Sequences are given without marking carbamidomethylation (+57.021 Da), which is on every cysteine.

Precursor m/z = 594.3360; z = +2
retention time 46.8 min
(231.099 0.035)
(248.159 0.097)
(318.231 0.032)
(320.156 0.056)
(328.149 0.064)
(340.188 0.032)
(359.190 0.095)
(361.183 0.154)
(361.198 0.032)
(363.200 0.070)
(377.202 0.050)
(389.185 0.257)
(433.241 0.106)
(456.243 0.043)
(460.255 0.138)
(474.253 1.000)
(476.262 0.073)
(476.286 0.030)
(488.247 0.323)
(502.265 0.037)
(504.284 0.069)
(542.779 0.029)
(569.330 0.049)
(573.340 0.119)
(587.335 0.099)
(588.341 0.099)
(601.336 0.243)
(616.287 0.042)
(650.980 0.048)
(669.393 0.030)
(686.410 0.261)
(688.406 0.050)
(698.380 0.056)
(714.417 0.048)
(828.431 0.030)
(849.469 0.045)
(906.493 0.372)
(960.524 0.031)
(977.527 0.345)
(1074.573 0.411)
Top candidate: LPAGYVIPETK
Conf.: almost certain
Modifications: none; Elemental formula: C56H90N12O16; Calculated mass: 1186.6598 Da; Intensity explained: 75%; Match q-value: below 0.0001; Protein: Desmocollin-2-like (LOC113121061, A0A6P6RN25); Precursor neutral mass: 1186.657 Da
Fragment annotation:
m/z 474.253: y4+
m/z 1074.573: y10+
m/z 906.493: y8+
m/z 977.527: y9+
m/z 488.247: int(PAGYV)
m/z 686.410: y6+
m/z 601.336: b6+
m/z 573.340: a6+
m/z 433.241: int(GYVI)
m/z 587.335: y5+
m/z 248.159: y2+
m/z 359.190: y3-H2O+
m/z 328.149: int(PET)
m/z 377.202: y3+
m/z 569.330: y5-H2O+
m/z 714.417: b7+
m/z 849.469: y7+
m/z 456.243: y4-H2O+
m/z 502.265: b5+
m/z 231.099: int(ET)
m/z 340.188: int(IPE)

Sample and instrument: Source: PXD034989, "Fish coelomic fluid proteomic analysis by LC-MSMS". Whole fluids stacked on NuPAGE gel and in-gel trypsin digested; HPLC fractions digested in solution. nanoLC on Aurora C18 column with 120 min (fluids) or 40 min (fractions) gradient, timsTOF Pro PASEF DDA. Proteins were cut into peptides with trypsin. The measurements were made on timsTOF Pro.